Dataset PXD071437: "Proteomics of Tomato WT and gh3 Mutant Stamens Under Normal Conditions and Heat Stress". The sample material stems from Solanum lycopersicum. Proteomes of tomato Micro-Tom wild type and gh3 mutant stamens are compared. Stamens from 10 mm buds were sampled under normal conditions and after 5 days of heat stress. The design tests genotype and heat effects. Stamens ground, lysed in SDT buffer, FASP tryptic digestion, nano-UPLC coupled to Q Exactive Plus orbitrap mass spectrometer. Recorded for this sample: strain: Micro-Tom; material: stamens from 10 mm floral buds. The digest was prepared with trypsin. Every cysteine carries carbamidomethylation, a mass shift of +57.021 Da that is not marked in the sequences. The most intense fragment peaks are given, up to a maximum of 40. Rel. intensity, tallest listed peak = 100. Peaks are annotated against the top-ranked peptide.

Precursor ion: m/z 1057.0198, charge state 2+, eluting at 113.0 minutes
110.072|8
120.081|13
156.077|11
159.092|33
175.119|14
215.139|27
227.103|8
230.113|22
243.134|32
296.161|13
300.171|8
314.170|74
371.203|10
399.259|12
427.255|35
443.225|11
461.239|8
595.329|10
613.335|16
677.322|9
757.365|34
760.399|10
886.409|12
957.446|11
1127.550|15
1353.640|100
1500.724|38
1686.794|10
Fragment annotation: 156.077 is y1; 443.225 is y4; 757.365 is y6; 886.409 is y7; 957.446 is y8; 1127.550 is y10; 1353.640 is y12; 677.322 is y12(2+); 1500.724 is y13; 1686.794 is y14; 243.134 is b2; 314.170 is b3; 427.255 is b4; 613.335 is b5; 760.399 is b6; 296.161 is b3-H2O; 595.329 is b5-H2O; 215.139 is a2; 399.259 is a4; 227.103 is int. PE; 300.171 is int. LW; 110.072 is Imm-H; 120.081 is Imm-F; 159.092 is Imm-W
Peptide: EIALWFPEGIAEWQSSLH (prob. 0.99)
PTMs: none; Precursor error: -3.1 ppm; Share of listed intensity explained: 91%; Bonds covered: 11 of 17; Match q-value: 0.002; Observed mass: 2112.025 Da; Termini: one end was not made by the enzyme